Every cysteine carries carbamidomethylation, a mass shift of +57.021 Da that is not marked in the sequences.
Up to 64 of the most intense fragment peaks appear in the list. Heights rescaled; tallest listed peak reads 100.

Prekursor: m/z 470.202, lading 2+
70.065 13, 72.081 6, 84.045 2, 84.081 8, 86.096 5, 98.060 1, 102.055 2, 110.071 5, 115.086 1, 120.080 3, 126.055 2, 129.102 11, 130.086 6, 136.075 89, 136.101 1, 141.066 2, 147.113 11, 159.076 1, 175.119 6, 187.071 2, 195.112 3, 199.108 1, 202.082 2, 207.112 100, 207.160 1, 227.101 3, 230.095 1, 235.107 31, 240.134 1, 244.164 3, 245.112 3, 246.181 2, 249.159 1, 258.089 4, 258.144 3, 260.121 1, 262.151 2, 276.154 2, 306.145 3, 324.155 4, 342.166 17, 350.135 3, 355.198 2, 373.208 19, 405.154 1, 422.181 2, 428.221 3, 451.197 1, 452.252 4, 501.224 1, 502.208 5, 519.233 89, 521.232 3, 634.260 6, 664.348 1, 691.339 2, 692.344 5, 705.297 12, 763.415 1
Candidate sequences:
- AYADPCSR (99%)
Modified residues: only the fixed ones | Molecular formula: C38H58N12O14S | Calculated mass: 938.3916 Da | Intensity explained: 71% | Source protein: G patch domain-containing protein 4 (GPATCH4, Q5T3I0) | Species: Homo sapiens | Neutral mass: 938.389 Da | Stretches of unproven order: A1-Y2
Interpreted peaks:
m/z 175.119: y1
m/z 262.151: y2
m/z 422.181: y3
m/z 519.233: y4
m/z 260.121: y4 2+
m/z 634.260: y5
m/z 705.297: y6
m/z 235.107: b2
m/z 306.145: b3
m/z 405.154: y3-NH3
m/z 501.224: y4-H2O
m/z 502.208: y4-NH3
m/z 207.112: a2
m/z 159.076: internal AD-CO
m/z 187.071: internal AD
m/z 230.095: internal PC-CO
m/z 258.089: internal PC
m/z 350.135: internal YAD
m/z 70.065: immonium P
m/z 136.075: immonium Y

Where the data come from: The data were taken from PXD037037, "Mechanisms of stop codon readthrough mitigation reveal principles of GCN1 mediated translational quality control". Organisms in this study: Caenorhabditis elegans and Homo sapiens. Digestion was done with trypsin. Spectra from Q Exactive HF, fragmentation method HCD.